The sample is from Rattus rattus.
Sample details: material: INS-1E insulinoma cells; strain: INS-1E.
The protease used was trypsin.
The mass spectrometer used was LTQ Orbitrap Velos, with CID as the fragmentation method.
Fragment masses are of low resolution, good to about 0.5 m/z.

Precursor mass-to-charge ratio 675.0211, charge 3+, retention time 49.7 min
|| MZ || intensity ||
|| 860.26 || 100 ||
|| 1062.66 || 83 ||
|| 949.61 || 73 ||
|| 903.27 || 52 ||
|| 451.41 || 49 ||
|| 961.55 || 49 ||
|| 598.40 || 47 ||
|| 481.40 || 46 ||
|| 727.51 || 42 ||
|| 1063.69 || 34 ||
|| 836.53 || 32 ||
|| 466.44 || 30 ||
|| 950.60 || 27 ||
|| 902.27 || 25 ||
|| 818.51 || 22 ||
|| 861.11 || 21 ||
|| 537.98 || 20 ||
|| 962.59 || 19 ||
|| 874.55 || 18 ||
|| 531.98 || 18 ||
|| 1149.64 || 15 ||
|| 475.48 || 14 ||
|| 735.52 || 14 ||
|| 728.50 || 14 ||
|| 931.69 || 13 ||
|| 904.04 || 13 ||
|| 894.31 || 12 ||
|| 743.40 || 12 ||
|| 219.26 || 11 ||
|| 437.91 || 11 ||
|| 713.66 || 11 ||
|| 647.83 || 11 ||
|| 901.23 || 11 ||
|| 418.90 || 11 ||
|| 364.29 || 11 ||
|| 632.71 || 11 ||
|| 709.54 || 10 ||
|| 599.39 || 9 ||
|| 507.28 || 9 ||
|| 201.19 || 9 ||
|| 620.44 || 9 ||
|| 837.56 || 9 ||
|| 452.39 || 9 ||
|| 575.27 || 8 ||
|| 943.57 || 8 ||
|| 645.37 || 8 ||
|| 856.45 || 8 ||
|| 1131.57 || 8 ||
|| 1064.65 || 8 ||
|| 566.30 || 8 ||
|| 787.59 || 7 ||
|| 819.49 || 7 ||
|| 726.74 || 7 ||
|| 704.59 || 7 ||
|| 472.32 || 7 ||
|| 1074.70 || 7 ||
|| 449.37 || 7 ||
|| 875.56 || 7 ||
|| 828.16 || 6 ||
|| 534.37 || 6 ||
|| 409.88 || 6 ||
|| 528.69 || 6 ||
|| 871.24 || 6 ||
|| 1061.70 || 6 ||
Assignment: [iTRAQ8plex]-SDLDTLLSM[Oxidation]EM[Oxidation]K[iTRAQ8plex] 0.99
Mods: an iTRAQ 8-plex tag on the N-terminus, oxidation on M9, oxidation on M11 and an iTRAQ 8-plex tag on K12
Formula: C71[13C]14H147N19[15N]2O30S2
Error: -3.0 ppm
Bonds covered: 10 of 11
Source protein: Engulfment and cell motility 2 (Elmo2, A0A8I6G6K9)
Protein positions: 691-702
Neutral mass: 2022.041 Da
Order taken from the database: S1-D2
Fragment assignments:
- 364.29: a1 or y3^2
- 437.91: y4^2
- 451.41: y1
- 452.39: y1+i
- 466.44: b6-H2O^2
- 475.48: b6^2
- 481.40: y5^2
- 507.28: b2
- 531.98: b7^2
- 537.98: y6^2
- 575.27: b8^2
- 598.40: y2
- 599.39: y2+i
- 620.44: b3
- 704.59: b10-H2O^2
- 709.54: y3-H2O
- 713.66: b10^2
- 727.51: y3
- 728.50: y3+i
- 735.52: b4
- 818.51: b5-H2O
- 819.49: b5-H2O+i
- 836.53: b5
- 837.56: b5+i
- 856.45: y4-H2O
- 874.55: y4
- 875.56: y4+i
- 943.57: y5-H2O
- 949.61: b6
- 950.60: b6+i
- 961.55: y5
- 962.59: y5+i
- 1062.66: b7
- 1063.69: b7+i
- 1074.70: y6
- 1149.64: b8